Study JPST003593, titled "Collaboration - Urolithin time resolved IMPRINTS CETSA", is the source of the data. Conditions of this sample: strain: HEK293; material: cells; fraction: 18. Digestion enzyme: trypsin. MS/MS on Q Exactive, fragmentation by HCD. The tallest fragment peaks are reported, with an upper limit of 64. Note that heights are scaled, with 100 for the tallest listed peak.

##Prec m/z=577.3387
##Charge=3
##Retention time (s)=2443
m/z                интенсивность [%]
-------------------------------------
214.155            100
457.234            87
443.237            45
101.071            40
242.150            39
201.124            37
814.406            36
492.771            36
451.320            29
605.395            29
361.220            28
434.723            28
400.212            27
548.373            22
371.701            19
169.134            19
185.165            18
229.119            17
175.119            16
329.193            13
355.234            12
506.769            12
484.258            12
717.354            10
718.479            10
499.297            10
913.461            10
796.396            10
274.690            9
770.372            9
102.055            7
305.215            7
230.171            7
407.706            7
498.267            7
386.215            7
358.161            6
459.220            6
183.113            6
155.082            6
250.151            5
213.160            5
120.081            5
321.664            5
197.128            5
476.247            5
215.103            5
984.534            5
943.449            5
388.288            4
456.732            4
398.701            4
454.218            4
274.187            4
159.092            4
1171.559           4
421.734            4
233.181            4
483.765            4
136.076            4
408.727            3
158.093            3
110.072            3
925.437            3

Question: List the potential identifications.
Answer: [TMTpro]-H[Carbamidomethyl]WGGNVLGPK[TMTpro] (prob. 90%)

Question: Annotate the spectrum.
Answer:
ion	m/z
immonium H	110.072
immonium W	159.092
b1++	250.151
y2++	274.690
whole tag	305.215
b3++	371.701
b4++	400.212
y1+	451.320
b5++	457.234
b1+	499.297
b6++	506.769
y2+	548.373
y3+	605.395
y4+	718.479
b5+	913.461

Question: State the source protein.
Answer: Large ribosomal subunit protein eL8 (RPL7A, P62424), residues 236 to 245.

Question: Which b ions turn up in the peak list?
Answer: b1, b3, b4, b5 and b6.

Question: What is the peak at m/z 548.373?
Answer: Identity of m/z 548.373: y2+ - the last 2 residues (PK), charge 1+.